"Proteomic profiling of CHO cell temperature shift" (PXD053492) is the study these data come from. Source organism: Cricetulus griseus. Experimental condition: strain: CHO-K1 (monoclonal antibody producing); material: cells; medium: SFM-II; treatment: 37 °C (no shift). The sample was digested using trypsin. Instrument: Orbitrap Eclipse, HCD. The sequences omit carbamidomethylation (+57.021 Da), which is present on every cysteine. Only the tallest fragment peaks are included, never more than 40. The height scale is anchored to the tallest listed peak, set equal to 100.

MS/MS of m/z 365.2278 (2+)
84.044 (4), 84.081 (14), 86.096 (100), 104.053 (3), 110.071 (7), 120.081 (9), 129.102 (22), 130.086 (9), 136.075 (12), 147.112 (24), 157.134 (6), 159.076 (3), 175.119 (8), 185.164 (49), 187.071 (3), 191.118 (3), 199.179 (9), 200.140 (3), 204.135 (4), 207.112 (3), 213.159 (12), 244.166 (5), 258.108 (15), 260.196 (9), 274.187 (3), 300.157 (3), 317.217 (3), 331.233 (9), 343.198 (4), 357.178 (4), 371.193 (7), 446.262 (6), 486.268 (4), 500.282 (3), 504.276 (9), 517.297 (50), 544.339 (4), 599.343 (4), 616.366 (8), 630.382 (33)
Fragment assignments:
y1: 147.11
y2: 260.20
y3: 331.23
y4: 446.26
y5: 517.30
y6: 630.38
b2: 213.16
y1-H2O: 129.10
y1-NH3: 130.09
a2: 185.16
int. AD-CO: 159.08
int. AD: 187.07
int. ADA: 258.11
int. LAD: 300.16
int. LADA: 371.19
imm K-NH3: 84.08
imm L/I: 86.10
Proposed peptides: {"VLADALK": "confident"}
Elemental formula: C33H60N8O10
Error: -3.0 ppm
Intensity explained: 75%
Backbone bonds with an ion: 6 of 6
Measured neutral mass: 728.441 Da
Stretches of unproven order: none